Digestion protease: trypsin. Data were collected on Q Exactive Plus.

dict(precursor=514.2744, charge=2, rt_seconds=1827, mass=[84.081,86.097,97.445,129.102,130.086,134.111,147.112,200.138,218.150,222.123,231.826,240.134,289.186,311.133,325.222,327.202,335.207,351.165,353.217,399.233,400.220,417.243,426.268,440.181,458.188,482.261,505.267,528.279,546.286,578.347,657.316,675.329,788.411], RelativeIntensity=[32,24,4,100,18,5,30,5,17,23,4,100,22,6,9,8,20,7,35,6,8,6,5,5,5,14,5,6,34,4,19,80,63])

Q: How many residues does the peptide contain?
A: Its length is 9 residues.

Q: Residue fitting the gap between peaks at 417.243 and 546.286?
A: The spacing comes out at 129.043. That corresponds to glutamate (E), residue mass 129.043.

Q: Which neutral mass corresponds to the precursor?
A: By the relation M = (m/z − 1.00728) × 2, M is 1026.534 Da.

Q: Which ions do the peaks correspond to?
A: 147.112: y1 +K, 218.150: y2 +A, 289.186: y3 +A, 417.243: y4 +Q, 546.286: y5 +E, 675.329: y6 +E, 788.411: y7 +I, 240.134: b2 +[Gln->pyro-Glu]-QK, 353.217: b3 +I, 482.261: b4 +E, 129.102: y1-H2O, 130.086: y1-NH3, 200.138: y2-H2O, 399.233: y4-H2O, 400.220: y4-NH3, 528.279: y5-H2O, 657.316: y6-H2O, 222.123: b2-H2O, 335.207: b3-H2O, 325.222: a3, 505.267: precursor-H2O++, 458.188: EEQA internal, 84.081: imm K-NH3, 86.097: imm L/I

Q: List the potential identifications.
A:
* [Gln->pyro-Glu]-QKIEEQAAK	high

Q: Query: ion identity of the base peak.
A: At m/z 240.134: b2, corresponding to the first 2 residues (QK), charge 1+.

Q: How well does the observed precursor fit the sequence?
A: theoretical_mz=514.2746; error=-0.3 ppm.